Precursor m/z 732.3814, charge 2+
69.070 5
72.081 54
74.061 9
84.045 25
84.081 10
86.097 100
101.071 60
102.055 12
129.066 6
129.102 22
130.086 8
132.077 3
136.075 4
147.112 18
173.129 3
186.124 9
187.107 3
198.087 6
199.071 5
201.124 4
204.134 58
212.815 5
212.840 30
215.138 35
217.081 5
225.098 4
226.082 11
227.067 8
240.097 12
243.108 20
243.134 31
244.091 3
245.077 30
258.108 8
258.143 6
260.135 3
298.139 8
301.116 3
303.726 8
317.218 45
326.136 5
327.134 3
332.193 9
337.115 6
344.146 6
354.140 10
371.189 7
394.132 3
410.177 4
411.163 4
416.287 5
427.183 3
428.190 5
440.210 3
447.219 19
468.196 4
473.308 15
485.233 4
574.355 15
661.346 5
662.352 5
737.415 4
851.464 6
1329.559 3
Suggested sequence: IEQNQGGYTGVLGK (almost certain)
Molecular formula: C63H102N18O22; Intensity explained: 71%; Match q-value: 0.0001; Source protein: DUF2969 domain-containing protein (FTRO_0040180, A0A3F3HFP5); Protein's organism: Fructobacillus tropaeoli; Measured neutral mass: 1462.748 Da
Explained peaks: immonium V at 72.08, immonium T at 74.06, immonium E-18 at 84.05, immonium K-17 at 84.08, immonium L/I at 86.10, immonium Q at 101.07, immonium E at 102.06, y1-18 at 129.10, y1-17 at 130.09, immonium Y at 136.08, y1 at 147.11, y2-18 at 186.12, y2-17 at 187.11, y2 at 204.13, a2 at 215.14, internal-EQ-18 at 240.10, internal-QN at 243.11, b2 at 243.13, internal-EQ at 258.11, internal-TGV at 258.14, y3 at 317.22, b3 at 371.19, y4 at 416.29, internal-QNQG at 428.19, y5 at 473.31, b4 at 485.23, y6 at 574.36, y7 at 737.42, y9 at 851.46

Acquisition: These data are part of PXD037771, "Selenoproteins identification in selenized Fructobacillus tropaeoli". Sample from Fructobacillus tropaeoli. Experimental condition: strain: CRL 2034; material: cell-free extract; medium: MRSf; time: 24 h growth; extract: size-exclusion chromatography selenium peak fraction, trypsin digest. Peptides were generated by digestion with trypsin. Instrument and fragmentation method: Q Exactive HF, HCD.